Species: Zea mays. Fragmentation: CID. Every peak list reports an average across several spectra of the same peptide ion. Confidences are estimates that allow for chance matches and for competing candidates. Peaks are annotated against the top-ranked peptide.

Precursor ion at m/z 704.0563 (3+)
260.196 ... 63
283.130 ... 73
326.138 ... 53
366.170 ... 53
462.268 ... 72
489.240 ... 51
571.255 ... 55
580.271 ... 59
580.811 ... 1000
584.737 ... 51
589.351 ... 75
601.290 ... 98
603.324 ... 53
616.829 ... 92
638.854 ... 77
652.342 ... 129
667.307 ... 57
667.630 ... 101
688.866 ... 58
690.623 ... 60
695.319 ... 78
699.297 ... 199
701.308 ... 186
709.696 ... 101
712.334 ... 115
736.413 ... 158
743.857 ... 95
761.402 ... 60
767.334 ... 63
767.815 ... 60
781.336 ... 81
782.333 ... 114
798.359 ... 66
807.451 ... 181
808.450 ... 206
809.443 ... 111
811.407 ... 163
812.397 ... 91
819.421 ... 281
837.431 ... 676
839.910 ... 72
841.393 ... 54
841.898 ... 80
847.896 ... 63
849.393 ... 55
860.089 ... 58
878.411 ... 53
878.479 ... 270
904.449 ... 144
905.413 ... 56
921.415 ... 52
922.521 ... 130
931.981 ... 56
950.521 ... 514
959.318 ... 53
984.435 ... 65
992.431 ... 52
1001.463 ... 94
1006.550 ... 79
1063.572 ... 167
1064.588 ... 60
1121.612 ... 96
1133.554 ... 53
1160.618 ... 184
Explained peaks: y5 at 589.351, y6 at 736.413, y7 at 807.451, y8 at 878.479, y10 at 1006.550, y11 at 1063.572, y12 at 1160.618, y12++ at 580.811, b8 at 837.431, b9 at 950.521, b13++ at 616.829, b14++ at 652.342, b16++ at 761.402, b19++ at 931.981, b8-H2O at 819.421, a8 at 809.443, a9 at 922.521, int. HID at 366.170, y11 13C at 1064.588
Rank 1: VTHIDITGLPGGAAAFELVTK [90%]
PTMs: none | Elemental formula: C96H156N24O29 | Share of listed intensity explained: 54%